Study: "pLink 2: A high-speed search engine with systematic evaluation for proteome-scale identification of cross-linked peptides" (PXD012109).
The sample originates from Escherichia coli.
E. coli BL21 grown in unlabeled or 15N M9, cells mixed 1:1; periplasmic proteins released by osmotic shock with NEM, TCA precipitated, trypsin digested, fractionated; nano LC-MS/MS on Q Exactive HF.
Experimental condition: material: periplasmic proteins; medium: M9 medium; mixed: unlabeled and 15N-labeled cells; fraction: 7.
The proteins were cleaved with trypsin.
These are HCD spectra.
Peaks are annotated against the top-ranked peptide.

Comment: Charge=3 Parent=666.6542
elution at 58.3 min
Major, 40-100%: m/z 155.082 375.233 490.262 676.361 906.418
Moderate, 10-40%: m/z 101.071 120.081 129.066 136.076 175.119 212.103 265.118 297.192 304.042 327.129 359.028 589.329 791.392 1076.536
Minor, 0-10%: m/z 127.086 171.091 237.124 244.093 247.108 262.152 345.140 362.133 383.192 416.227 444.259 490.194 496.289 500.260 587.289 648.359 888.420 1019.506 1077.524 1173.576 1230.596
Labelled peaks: {"101.07": "a2", "120.08": "imm(F)", "127.09": "int GP-CO", "129.07": "b2", "136.08": "imm(Y)", "155.08": "int GP", "175.12": "y1", "212.10": "int GPG", "237.12": "y4-NH3++", "244.09": "b3", "247.11": "int TY-H2O", "262.15": "y2", "265.12": "int TY", "327.13": "b4-H2O", "345.14": "b4", "375.23": "y3", "383.19": "int PGID", "490.19": "b5-H2O", "490.26": "y4", "587.29": "y11++", "589.33": "y5", "676.36": "y6", "791.39": "y7", "888.42": "y8-H2O", "906.42": "y8", "1019.51": "y9", "1076.54": "y10", "1173.58": "y11", "1230.60": "y12"}
Shortlist:
1. GADTYLFGPGIDDSVDLSR | 0.99
Chemical formula: C87H132N22O32
Theoretical neutral mass: 1996.9378 Da
Bond coverage: 15 of 18
Source protein: Inhibitor of g-type lysozyme (pliG, P76002)
Residues: 70-88
Organism: Escherichia coli
Order not fixed by the main ion series: G1-A2, Y5-F7